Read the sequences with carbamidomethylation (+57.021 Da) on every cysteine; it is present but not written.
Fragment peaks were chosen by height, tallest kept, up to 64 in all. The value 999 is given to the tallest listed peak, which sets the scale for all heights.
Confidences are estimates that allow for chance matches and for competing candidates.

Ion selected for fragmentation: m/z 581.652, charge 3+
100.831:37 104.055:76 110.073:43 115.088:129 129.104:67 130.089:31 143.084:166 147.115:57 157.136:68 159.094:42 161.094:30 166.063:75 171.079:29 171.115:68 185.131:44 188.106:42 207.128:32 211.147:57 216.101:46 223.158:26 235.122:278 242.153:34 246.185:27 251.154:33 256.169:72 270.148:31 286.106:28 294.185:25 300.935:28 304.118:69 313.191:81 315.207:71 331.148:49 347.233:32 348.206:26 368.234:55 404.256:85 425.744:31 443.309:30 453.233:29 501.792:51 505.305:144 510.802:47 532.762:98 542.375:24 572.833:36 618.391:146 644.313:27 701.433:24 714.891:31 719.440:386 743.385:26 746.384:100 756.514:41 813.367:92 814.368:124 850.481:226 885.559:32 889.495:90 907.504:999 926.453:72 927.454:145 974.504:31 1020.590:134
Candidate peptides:
  NTVNDQWETLVKPAK (probable, 90%)
Molecular formula: C77H123N21O25; Matched intensity: 10%; Backbone bonds with an ion: 8 of 14; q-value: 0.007; Protein match: S-adenosylmethionine:tRNA ribosyltransferase-isomerase (queA, A0AAW8RC43); Position in protein: 87-101; Measured neutral mass: 1741.934 Da; Order taken from the database: N1-T2, N4-W7, T9-L10, P13-A14
Peaks accounted for: {"y1": 147.12, "y3": 315.21, "y4": 443.31, "y5": 542.38, "y7": 756.51, "y8": 885.56, "y12^2+": 714.89, "b2": 216.10, "y1-H2O": 129.10, "y1-NH3": 130.09, "a2": 188.11, "imm(W)": 159.09}
Likely interfering peptide: AAIGMTLTGTVK (2+, m/z 581.84): b2 143.08, y2 246.19, b3 256.17, b4 313.19, y3 347.23, y4 404.26, y5 505.31, y6 618.39, y7 719.44, y8 850.48, y9 907.50, y10 1020.59

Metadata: Conditions of this sample: material: bacterial cells; medium: meat simulation medium; time: exponential growth phase. Proteins were digested with trypsin. Which instrument and fragmentation? Q Exactive HF-X and HCD.